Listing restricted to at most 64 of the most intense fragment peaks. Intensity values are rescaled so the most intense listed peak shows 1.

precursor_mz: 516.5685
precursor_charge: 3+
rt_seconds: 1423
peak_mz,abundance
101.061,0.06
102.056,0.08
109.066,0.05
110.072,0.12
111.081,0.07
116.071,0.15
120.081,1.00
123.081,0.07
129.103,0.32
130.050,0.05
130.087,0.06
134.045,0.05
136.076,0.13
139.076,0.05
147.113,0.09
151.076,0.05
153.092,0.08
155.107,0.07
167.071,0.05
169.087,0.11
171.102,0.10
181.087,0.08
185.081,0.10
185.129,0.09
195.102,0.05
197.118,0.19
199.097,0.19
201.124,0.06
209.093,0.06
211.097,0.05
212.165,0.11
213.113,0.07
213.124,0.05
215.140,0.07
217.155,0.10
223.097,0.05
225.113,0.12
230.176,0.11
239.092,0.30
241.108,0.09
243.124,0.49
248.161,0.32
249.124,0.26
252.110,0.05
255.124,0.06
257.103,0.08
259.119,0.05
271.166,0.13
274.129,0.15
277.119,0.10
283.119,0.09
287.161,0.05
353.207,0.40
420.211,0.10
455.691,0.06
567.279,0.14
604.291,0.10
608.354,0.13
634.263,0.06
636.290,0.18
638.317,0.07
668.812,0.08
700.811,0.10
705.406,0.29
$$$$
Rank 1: FETRM[Oxidation]NDAFGDTK
Estimated probability: 0.99
Modified residues: oxidation on M5
Precursor error: +7.4 ppm
Explained intensity: 39%
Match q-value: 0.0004
Protein: Transcription intermediary factor 1-beta (Trim28, Q62318)
Position in protein: 792-804
Species: Mus musculus
Fragment annotation: 120.081 = Imm-F, 248.161 = y2, 129.103 = y1-18, 249.124 = a2, 636.290 = y11^2+, 116.071 = y2-17^2+, 567.279 = y5, 604.291 = y11-64^2+, 700.811 = y12^2+, 277.119 = b2, 420.211 = y4, 147.113 = y1, 668.812 = y12-64^2+, 102.056 = Imm-E, 638.317 = y6, 455.691 = b7^2+, 130.087 = y1-17

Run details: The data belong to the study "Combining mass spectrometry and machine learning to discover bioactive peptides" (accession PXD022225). In terms of species, the sample is from Mus musculus. Recorded for this sample: material: brain; strain: C57BL/KS; genotype: Lepr db/+; health: lean control; time: age 15 weeks. The spectra come from peptides that were not subjected to protease digestion. Fragmentation type: HCD.